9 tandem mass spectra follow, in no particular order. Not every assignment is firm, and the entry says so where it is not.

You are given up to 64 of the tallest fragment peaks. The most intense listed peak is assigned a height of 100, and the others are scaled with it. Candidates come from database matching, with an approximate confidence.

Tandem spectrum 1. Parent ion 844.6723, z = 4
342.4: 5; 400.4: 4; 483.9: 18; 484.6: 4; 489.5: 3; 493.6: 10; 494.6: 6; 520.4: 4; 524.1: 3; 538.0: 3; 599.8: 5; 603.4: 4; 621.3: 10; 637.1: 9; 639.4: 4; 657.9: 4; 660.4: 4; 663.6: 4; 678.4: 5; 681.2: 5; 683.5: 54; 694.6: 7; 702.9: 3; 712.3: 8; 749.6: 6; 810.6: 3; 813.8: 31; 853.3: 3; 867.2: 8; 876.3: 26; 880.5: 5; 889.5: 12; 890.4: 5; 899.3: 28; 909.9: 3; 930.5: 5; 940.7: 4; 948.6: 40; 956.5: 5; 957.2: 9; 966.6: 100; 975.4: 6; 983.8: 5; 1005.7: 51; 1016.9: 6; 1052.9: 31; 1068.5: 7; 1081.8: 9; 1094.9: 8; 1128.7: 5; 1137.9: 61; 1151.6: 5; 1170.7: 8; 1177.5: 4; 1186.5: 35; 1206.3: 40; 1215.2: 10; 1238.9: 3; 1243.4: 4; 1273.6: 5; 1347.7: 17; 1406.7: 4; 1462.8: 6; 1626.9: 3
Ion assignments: no assignments
Peptide: none found

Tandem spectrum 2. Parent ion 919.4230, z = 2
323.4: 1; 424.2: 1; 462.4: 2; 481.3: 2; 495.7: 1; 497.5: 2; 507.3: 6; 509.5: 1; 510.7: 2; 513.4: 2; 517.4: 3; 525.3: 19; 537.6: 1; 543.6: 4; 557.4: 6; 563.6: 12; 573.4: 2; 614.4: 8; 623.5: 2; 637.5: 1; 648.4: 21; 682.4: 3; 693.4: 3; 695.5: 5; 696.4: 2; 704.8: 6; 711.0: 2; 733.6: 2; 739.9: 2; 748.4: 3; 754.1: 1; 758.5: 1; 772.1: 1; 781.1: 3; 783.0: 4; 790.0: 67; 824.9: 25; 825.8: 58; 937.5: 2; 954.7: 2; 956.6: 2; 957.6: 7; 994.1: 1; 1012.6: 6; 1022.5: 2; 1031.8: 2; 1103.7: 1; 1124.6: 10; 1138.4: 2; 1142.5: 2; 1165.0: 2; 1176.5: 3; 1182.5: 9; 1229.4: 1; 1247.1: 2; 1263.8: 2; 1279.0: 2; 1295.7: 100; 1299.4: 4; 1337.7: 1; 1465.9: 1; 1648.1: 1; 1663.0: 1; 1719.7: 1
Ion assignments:
| m/z | ion |
|---|---|
| 525.3 | b6-H2O+ |
| 543.6 | b6+ |
| 557.4 | y5+ |
| 563.6 | y11++ |
| 614.4 | y6+ |
| 648.4 | y13++ |
| 695.5 | b8-H2O+ |
| 696.4 | b8-H2O+ isotope |
| 704.8 | y14++ |
| 781.1 | y16-H2O++ |
| 790.0 | y16++ |
| 1012.6 | y10+ |
| 1182.5 | y12+ |
| 1295.7 | y13+ |
Peptide: TGTP[Oxidation]GLP[Oxidation]GP[Oxidation]P[Oxidation]GPMGPP[Oxidation]GDR, 0.40 / TGTP[Oxidation]GLP[Oxidation]GPP[Oxidation]GPM[Oxidation]GPP[Oxidation]GDR, 0.10 / TGTP[Oxidation]GLP[Oxidation]GP[Oxidation]PGPM[Oxidation]GPP[Oxidation]GDR, 0.05 / TGTP[Oxidation]GLP[Oxidation]GPP[Oxidation]GP[Oxidation]MGPP[Oxidation]GDR, 0.05
The site of the modification is ambiguous.

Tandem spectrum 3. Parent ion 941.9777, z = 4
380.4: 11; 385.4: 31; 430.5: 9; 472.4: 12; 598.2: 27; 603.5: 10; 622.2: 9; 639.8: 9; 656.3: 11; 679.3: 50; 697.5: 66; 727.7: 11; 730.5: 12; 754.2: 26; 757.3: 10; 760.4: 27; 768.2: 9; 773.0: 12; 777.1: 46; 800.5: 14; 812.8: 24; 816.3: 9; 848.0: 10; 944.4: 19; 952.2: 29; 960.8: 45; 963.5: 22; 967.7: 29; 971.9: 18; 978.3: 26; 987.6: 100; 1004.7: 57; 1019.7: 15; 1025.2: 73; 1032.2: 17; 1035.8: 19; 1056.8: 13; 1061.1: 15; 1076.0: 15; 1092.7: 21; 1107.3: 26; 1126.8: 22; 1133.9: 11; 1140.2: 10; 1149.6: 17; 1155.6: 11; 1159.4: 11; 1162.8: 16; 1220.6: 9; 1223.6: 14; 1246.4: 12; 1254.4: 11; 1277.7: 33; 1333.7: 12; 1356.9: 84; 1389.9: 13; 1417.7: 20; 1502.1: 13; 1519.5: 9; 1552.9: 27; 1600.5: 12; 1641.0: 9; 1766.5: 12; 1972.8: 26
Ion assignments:
| m/z | ion |
|---|---|
| 385.4 | y3+ |
| 430.5 | b4+ |
| 472.4 | y4+ |
| 656.3 | y6+ |
| 679.3 | y13++ |
| 697.5 | b7+ |
| 727.7 | y7+ |
| 777.1 | y15++ |
| 812.8 | y16++ |
| 848.0 | y17++ |
| 952.2 | b20++ |
| 960.8 | y20++ |
| 987.6 | b21++ |
| 1004.7 | b11-NH3+ |
| 1025.2 | y21++ |
| 1107.3 | b24++ |
| 1155.6 | b25++ |
| 1356.9 | y13+ |
| 1552.9 | y15+ |
Peptide: DGQEGPIGPP[Oxidation]GPQGEQGVEGAPAAPVPQVAFSAALSLPR, 0.35

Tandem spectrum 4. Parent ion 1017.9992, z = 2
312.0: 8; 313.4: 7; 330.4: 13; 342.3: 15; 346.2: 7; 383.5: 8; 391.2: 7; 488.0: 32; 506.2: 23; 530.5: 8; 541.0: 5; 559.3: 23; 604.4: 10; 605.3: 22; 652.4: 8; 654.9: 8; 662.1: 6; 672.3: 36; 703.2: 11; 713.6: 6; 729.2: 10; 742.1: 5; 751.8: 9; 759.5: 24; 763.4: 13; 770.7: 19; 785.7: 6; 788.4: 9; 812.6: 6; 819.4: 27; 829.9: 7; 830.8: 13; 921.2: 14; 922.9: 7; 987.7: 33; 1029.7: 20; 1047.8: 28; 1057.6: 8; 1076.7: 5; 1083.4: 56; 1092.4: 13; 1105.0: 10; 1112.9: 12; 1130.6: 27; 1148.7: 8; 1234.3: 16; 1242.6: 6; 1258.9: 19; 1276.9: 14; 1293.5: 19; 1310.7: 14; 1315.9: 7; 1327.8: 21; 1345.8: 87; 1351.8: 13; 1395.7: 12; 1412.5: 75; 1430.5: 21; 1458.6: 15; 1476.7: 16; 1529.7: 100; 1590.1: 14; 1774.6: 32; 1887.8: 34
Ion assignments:
| m/z | ion |
|---|---|
| 391.2 | y3+ |
| 488.0 | b4+ |
| 506.2 | y4+ |
| 541.0 | b5-H2O+ |
| 559.3 | b5+ |
| 605.3 | y5+ |
| 672.3 | b6+ |
| 759.5 | b7+ |
| 819.4 | y7+ |
| 829.9 | y15-H2O++ |
| 1029.7 | y9-H2O+ |
| 1047.8 | y9+ |
| 1083.4 | b10-H2O+ |
| 1130.6 | y10-H2O+ |
| 1148.7 | y10+ |
| 1276.9 | y11+ |
| 1412.5 | b13-H2O+ |
| 1430.5 | b13+ |
| 1476.7 | y13+ |
| 1529.7 | b14+ |
Peptide: [Carbamyl]-DAEEAISQTIDTIVDMIK, 0.90
Modifications: carbamylation on the N-terminus
Molecular formula: C85H143N21O34S
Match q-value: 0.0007
Residues whose order the peaks leave open: D1-E4, I10-D11, T12-I13, M16-K18

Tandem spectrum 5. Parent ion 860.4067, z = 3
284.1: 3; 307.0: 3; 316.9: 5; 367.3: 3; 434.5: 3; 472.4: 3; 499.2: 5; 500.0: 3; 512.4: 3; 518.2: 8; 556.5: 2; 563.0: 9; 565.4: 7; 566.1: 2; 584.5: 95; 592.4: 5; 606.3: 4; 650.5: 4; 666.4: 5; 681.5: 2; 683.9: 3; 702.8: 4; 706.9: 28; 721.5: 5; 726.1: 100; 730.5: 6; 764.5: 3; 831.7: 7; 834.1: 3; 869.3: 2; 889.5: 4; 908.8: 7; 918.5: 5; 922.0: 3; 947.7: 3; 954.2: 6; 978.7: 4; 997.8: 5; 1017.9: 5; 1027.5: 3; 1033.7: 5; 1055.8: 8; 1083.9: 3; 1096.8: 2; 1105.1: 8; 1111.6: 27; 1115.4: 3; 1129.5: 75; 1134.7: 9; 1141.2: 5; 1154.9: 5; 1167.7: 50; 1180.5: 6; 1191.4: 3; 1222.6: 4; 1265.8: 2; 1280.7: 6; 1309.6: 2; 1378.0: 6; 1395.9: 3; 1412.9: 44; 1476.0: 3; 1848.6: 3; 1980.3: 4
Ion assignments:
| m/z | ion |
|---|---|
| 584.5 | y12++ |
| 650.5 | b14++ |
| 706.9 | b15++ |
| 726.1 | y15++ |
| 730.5 | y7+ |
| 1111.6 | b12-H2O+ |
| 1129.5 | b12+ |
| 1167.7 | y12+ |
| 1280.7 | y13+ |
| 1412.9 | b15+ |
Peptide: MGATGPMGQQGIP[Oxidation]GIP[Oxidation]GPP[Oxidation]GPMGQP[Oxidation]GK, 0.35

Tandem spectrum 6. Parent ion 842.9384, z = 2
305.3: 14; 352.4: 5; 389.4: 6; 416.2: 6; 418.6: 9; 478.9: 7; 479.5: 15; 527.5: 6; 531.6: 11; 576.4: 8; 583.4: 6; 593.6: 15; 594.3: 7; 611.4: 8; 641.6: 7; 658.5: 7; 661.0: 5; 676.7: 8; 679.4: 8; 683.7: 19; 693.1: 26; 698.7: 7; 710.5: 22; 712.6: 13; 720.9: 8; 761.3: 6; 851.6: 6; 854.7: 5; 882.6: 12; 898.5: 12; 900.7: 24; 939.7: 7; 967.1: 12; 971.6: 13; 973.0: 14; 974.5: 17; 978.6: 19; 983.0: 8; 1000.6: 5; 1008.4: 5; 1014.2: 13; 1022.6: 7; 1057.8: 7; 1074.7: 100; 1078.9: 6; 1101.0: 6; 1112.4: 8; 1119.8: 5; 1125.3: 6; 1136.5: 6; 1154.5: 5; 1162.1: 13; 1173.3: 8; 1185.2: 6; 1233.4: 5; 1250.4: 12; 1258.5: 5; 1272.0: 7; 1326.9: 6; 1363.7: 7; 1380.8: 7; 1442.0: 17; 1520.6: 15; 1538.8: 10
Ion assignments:
| m/z | ion |
|---|---|
| 305.3 | y3+ |
| 418.6 | y4+ |
| 531.6 | y5+ |
| 583.4 | a6+ |
| 593.6 | b6-H2O+ |
| 594.3 | b6-NH3+ |
| 611.4 | b6+ |
| 641.6 | y6-H2O+ |
| 693.1 | y13++ |
| 712.6 | y14-H2O++ |
| 882.6 | y8-H2O+ |
| 898.5 | b9+ |
| 900.7 | y8+ |
| 971.6 | y9+ |
| 1057.8 | y10-NH3+ |
| 1074.7 | y10+ |
| 1154.5 | b11+ |
| 1363.7 | b13-NH3+ |
| 1380.8 | b13+ |
| 1442.0 | y14+ |
| 1538.8 | b15+ |
Peptide: DQGPNVCALQQILGTK, 0.99
Modifications: none
Molecular formula: C71H121N21O24S
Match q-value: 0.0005
Residues whose order the peaks leave open: D1-Q2, P4-V6, G14-T15

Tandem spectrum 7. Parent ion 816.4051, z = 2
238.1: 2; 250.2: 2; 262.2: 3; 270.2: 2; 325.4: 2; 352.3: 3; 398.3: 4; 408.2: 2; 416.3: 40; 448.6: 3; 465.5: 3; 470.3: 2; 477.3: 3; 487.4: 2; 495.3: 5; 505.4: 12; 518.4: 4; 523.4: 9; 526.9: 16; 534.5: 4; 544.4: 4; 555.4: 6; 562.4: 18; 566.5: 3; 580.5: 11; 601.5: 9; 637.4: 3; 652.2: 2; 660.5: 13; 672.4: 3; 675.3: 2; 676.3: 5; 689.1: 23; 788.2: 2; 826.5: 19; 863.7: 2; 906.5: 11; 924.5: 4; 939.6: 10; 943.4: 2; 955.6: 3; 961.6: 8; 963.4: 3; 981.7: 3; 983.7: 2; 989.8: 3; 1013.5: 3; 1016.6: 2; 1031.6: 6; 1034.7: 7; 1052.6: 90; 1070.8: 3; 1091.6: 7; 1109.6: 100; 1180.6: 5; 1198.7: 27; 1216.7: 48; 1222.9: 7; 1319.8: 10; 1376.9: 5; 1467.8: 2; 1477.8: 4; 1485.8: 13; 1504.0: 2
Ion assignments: no assignments
Peptide: no confident match

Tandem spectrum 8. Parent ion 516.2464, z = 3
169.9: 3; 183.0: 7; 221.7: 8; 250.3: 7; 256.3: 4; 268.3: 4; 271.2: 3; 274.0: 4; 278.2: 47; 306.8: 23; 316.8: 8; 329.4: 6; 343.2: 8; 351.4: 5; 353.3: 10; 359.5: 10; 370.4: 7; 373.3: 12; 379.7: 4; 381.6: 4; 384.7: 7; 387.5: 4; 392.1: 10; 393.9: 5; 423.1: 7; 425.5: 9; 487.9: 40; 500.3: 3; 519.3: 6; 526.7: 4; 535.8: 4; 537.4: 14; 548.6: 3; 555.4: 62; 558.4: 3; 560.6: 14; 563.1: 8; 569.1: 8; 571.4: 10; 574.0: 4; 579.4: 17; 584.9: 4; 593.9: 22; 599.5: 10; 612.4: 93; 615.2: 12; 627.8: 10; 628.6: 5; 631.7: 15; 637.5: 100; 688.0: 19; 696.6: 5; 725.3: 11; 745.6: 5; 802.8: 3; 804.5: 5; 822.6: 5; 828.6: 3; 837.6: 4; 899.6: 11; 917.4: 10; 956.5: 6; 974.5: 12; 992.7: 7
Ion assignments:
| m/z | ion |
|---|---|
| 256.3 | b3-H2O+ |
| 274.0 | b3+ |
| 278.2 | b6++ or y5++ |
| 306.8 | y6++ |
| 329.4 | y3+ |
| 343.2 | b4-H2O+ |
| 425.5 | y13+++ or y4-NH3+ |
| 487.9 | b11-H2O++ |
| 537.4 | y5-H2O+ or b6-H2O+ |
| 555.4 | y5+ |
| 593.9 | y12++ |
| 612.4 | y6+ |
| 637.5 | y13++ |
| 688.0 | y14++ |
| 725.3 | b8+ or y7+ |
| 917.4 | b10-H2O+ |
| 974.5 | b11-H2O+ |
Peptide: DGTSGHP[Oxidation]GPIGP[Oxidation]P[Oxidation]GPR, 0.60 / DGTSGHP[Oxidation]GPIGPP[Oxidation]GP[Oxidation]R, 0.10
The site of the modification is ambiguous.

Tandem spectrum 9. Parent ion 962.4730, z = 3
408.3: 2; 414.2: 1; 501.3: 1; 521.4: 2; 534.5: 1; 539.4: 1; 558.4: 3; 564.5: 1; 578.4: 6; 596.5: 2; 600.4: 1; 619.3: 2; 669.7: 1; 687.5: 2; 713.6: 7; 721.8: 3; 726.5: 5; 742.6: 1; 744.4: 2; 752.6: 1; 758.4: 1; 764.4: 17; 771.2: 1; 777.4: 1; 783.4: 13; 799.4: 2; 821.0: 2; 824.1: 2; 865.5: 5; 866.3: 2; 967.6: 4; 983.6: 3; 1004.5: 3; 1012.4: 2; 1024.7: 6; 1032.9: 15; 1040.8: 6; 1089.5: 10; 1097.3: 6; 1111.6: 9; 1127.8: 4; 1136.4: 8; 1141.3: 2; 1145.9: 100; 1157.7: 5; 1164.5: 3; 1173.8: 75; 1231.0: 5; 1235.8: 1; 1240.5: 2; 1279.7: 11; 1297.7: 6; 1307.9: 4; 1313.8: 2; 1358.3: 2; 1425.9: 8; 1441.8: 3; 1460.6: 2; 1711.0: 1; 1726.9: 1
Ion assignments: no assignments
Peptide: unassigned

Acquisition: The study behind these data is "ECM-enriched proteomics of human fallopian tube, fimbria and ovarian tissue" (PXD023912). The biological source of the sample is Homo sapiens. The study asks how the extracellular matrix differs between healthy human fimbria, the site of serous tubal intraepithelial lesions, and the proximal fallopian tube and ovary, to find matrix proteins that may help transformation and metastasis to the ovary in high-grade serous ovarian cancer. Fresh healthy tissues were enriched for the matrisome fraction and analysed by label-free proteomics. The proteins underwent trypsin digestion. Recorded on Q Exactive. Fragment tolerance: 0.5 m/z.